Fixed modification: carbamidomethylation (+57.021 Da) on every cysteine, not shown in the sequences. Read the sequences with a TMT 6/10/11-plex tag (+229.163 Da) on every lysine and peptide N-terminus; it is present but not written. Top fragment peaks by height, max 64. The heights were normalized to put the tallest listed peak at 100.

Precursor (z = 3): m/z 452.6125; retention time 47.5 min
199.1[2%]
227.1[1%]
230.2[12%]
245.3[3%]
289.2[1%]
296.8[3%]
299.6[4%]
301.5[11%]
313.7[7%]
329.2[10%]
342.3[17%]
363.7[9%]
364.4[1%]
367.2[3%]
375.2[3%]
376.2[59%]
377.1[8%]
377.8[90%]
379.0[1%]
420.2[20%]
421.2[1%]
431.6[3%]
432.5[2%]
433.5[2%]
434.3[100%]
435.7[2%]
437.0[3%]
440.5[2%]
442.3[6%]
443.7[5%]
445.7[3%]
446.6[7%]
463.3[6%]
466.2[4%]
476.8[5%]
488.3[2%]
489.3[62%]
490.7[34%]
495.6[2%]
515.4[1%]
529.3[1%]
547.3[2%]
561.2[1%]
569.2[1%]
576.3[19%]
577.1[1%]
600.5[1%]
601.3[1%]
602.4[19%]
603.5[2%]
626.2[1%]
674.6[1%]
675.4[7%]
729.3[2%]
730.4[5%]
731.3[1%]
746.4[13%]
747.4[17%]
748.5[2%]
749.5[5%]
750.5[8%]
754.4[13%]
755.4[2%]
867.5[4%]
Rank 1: HVCGALLK - 99%
Theoretical neutral mass: 1354.8161 Da
Mass error: -0.3 ppm
Matched intensity: 67%
Backbone bonds with an ion: 7 of 7
Species: Homo sapiens
Neutral mass: 1354.816 Da
Stretches of unproven order: none
Annotation: 434.3 b6^2+ | 377.8 b5^2+ | 489.3 y2 | 376.2 y1 | 490.7 b7^2+ | 602.4 y3 | 342.3 b4^2+ | 754.4 b5 | 377.1 y1 isotope | 313.7 b3^2+ | 730.4 y5 | 867.5 b6 | 466.2 b2 | 245.3 y2^2+ | 367.2 b1 | 445.7 y6^2+ | 603.5 y3 isotope | 755.4 b5 isotope | 731.3 y5 isotope

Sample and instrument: The sample analysed here came from Homo sapiens. Sample details: material: bronchoalveolar lavage fluid supernatant; mixed groups: active TB pretreatment and end of treatment in one TMT set; extract: albumin and IgG depleted, C18 StageTip fractionated peptides; fraction: fraction 6. The digest was prepared with trypsin. Instrument: Orbitrap Fusion Lumos; fragmentation: CID. Expect fragment mass errors of up to 0.5 m/z.